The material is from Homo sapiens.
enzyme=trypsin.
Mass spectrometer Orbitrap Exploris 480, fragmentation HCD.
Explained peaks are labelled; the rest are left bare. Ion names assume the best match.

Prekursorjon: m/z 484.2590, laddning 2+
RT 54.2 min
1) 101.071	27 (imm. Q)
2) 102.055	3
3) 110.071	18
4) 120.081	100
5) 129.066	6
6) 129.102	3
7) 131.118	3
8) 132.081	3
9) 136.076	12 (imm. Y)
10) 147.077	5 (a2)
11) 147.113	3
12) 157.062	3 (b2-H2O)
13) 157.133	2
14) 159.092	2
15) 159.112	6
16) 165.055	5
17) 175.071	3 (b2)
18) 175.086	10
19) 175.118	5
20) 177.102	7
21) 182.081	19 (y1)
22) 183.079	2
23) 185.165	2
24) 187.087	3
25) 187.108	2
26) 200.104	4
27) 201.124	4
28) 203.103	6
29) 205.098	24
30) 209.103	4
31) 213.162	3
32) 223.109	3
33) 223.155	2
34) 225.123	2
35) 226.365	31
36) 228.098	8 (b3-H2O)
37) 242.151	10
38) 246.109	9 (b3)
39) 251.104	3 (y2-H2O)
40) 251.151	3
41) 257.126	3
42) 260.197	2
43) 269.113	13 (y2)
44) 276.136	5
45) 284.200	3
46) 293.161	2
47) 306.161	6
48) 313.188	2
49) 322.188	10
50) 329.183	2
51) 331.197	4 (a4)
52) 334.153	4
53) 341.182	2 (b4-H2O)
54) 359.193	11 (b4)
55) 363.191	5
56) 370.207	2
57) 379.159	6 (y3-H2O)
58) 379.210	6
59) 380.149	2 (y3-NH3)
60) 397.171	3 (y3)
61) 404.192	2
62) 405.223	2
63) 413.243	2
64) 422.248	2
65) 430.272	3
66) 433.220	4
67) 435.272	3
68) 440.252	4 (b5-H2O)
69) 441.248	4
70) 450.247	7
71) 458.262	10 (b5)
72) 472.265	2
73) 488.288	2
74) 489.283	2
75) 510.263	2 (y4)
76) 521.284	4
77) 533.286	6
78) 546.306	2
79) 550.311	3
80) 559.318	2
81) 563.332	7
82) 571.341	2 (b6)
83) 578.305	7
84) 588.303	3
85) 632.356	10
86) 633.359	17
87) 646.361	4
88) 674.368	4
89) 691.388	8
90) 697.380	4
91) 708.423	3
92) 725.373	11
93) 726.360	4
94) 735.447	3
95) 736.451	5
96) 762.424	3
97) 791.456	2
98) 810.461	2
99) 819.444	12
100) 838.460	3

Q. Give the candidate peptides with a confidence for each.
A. SSALVIQSY
Posterior probability: 99%

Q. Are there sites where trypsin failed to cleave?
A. No missed sites.

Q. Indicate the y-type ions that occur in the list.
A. y1, y2, y3 and y4.